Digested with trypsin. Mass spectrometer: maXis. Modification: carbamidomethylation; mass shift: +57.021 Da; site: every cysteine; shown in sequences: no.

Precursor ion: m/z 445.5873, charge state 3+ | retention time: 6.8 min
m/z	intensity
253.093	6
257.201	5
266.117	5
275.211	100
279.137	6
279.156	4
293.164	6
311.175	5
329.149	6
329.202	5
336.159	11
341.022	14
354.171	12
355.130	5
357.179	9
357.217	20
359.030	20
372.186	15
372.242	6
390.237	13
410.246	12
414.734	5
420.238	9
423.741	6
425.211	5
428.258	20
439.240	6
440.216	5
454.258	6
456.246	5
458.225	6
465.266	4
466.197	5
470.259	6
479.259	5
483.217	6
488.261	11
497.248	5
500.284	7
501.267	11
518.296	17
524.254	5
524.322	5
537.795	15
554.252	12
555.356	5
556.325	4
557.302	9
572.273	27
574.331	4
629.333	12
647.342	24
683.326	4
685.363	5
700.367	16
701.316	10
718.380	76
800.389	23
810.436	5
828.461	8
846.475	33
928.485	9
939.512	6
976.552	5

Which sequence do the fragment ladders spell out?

The neutral mass is 1333.740 Da for the 3+ precursor at m/z 445.5873.

Start at 19.018 (water plus a proton) and follow the y series from the C-terminus:
y2 275.211: +256.193 = a mass that would fit K + K
y3 390.237: +115.026 = D
y4 518.296: +128.059 = Q
y5 647.342: +129.046 = E
y6 718.380: +71.038 = A
y7 846.475: +128.095 = K
What is left from the last y ion to MH+: 488.27 = an unread stretch

Together the steps give [488.27 Da]KAEQD[256.193 Da], with each open stretch written as its mass.

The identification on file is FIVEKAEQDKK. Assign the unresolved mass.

Gap 488.27 -> FIVE (488.263)
Gap 256.193 -> KK (256.190)
The whole peptide comes to 1333.724 Da, against 1333.740 measured.

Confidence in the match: firm
Fragment annotation: 257.201 (y2-H2O) | 275.211 (y2) | 329.149 (AEQ internal) | 357.217 (VEK internal) | 390.237 (y3) | 414.734 (y7-H2O++) | 423.741 (y7++) | 428.258 (VEKA internal) | 458.225 (EKAE internal) | 479.259 (y8-H2O++) | 488.261 (y8++) | 500.284 (y4-H2O) | 501.267 (y4-NH3) | 518.296 (y4) | 537.795 (y9++) | 629.333 (y5-H2O) | 647.342 (y5) | 700.367 (y6-H2O) | 718.380 (y6) | 828.461 (y7-H2O) | 846.475 (y7) | 928.485 (b8-NH3)